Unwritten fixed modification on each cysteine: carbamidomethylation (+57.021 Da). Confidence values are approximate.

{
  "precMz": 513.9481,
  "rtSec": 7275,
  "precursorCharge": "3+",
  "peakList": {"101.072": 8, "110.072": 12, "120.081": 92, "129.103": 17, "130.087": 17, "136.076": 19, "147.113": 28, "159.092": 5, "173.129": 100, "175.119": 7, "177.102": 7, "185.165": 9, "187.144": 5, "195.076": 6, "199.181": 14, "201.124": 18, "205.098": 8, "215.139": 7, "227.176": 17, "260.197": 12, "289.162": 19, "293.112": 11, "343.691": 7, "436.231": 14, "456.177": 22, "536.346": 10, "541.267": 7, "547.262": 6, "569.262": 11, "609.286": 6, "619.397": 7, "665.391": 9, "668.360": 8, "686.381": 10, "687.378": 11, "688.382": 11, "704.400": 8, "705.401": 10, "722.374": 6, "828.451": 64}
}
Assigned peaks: 175.119 is y1 +R; 289.162 is y3 +GG; 436.231 is y4 +F; 619.397 is b6; 547.262 is y5-NH3; 185.165 is a2; 101.072 is Q immonium; 110.072 is H immonium; 120.081 is F immonium
Candidates:
1. LVVHGLLEDQFGGR, highly likely
Modified residues: none
Error: +1.3 ppm
Share of listed intensity explained: 26%
Cleavages seen: 4 of 13
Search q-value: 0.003
Protein match: HECT-type E3 ubiquitin transferase (HERC1, A0A8V1A1N8)
Protein positions: 2598-2611
Observed mass: 1538.822 Da
Order not fixed by the main ion series: L1-L6, L7-Q10

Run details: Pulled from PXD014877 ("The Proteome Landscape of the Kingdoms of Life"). A survey of the proteomes of about 100 taxonomically diverse organisms from all kingdoms of life (bacteria, archaea, protists, fungi, plants, animals), measured with one standardized workflow using a microstructured chromatography column. Eukaryotic digests were split into 8 high-pH reversed-phase fractions, while prokaryotes were measured as single runs. The data are used to compare proteome composition across species and to train peptide property prediction. Experimental condition: organism: Gallus gallus; fraction: high-pH fraction 7. Digestion was done with trypsin. Acquired on Q Exactive with HCD.